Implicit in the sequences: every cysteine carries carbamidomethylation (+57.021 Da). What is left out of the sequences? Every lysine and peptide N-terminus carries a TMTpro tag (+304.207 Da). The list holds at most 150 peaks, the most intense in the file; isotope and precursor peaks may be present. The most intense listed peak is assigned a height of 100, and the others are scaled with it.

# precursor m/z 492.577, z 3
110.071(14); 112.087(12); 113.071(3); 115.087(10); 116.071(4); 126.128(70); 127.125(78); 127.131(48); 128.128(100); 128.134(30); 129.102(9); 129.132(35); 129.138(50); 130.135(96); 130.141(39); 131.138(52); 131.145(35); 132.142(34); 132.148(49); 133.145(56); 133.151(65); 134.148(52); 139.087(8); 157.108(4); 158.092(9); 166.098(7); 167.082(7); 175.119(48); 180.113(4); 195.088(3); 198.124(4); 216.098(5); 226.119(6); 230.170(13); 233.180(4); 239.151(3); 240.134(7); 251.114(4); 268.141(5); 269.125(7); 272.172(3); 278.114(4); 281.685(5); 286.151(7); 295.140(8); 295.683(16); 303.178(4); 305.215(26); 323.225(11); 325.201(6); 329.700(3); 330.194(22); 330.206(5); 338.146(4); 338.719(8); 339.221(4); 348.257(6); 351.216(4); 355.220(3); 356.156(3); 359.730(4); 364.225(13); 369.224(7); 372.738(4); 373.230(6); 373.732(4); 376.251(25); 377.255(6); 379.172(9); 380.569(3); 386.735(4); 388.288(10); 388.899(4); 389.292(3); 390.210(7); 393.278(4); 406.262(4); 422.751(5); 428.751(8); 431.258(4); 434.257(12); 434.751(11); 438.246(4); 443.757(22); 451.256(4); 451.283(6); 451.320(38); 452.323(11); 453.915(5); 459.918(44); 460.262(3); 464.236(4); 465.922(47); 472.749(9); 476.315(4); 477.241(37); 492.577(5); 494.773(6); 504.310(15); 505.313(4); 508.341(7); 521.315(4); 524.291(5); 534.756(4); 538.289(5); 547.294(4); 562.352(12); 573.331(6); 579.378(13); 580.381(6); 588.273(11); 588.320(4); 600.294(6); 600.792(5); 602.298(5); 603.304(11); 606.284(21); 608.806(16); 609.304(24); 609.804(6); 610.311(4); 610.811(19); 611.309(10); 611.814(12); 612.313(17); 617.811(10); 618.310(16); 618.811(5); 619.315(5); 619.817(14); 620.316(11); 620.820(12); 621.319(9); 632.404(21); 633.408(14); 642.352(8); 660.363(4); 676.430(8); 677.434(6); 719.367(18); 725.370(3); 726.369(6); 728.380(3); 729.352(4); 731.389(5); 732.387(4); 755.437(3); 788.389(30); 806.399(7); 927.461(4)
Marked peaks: 112.09: immonium R-NH3, 126.13: reporter ion, 127.13: reporter ion, 127.13: reporter ion, 128.13: reporter ion, 128.13: reporter ion, 129.13: reporter ion, 129.14: reporter ion, 130.14: reporter ion, 130.14: reporter ion, 131.14: reporter ion, 131.15: reporter ion, 132.14: reporter ion, 132.15: reporter ion, 133.15: reporter ion, 133.15: reporter ion, 134.15: reporter ion, 157.11: y1-H2O, 158.09: y1-NH3, 175.12: y1, 286.15: y2-NH3, 295.68: b2++, 303.18: y2, 305.22: cleaved tag, 330.19: b3-H3PO4++, 386.74: b4-H3PO4++, 390.21: y3, 406.26: a1, 434.26: b1, 451.26: b5-H3PO4++, 459.92: precursor-H3PO4+++, 472.75: y8-H3PO4++, 477.24: y4, 492.58: precursor+++, 494.77: b6-H3PO4++, 534.76: b6-H2O++, 538.29: b7-H3PO4++, 573.33: b2-NH3, 588.27: y5-H2O, 606.28: y5, 719.37: y6, 788.39: y7-H3PO4
Best hit: ERS(ph)LESSQR (very high)
Monoisotopic mass: 1474.7102 Da | Share of listed intensity explained: 59% | Order not fixed by the main ion series: none

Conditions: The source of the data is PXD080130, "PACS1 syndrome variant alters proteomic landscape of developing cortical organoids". This one is from Homo sapiens. Experimental condition: material: cortical organoids. Digestion enzyme: trypsin. The spectra come from Orbitrap Fusion Lumos, and fragmentation was by HCD.